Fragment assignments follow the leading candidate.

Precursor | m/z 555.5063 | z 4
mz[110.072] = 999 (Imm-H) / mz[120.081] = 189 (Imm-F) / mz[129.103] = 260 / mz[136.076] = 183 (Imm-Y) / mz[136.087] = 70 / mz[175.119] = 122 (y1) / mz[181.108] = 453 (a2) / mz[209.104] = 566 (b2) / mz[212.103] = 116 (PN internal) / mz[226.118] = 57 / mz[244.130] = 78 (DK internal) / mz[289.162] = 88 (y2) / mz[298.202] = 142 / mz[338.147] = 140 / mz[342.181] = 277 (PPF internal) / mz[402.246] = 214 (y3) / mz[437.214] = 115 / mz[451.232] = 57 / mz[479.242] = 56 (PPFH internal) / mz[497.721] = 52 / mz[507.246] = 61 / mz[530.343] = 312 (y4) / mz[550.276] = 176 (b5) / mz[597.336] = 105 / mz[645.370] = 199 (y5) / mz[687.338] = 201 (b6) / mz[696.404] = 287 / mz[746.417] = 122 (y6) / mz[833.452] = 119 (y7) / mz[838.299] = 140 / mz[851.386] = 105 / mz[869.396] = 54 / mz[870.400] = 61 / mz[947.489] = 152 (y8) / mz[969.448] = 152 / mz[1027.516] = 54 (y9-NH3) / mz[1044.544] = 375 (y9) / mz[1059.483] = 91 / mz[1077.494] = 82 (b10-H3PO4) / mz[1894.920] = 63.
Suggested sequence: HAPPFHYS[+79.9663]SAPNSTDKLNR
Est. probability: 55%
Alternatives: HAPPFHYSS[+79.9663]APNSTDKLNR (40%)
The fragments leave the site open.
Neutral mass: 2217.996 Da

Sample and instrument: Origin (species): Exaiptasia diaphana. Phosphoproteomics of the sea anemone Aiptasia comparing aposymbiotic (symbiont-free) and symbiotic anemones. Proteins were digested with trypsin. Fragment m/z values are singly charged equivalents where a charge could be assigned, and as recorded otherwise.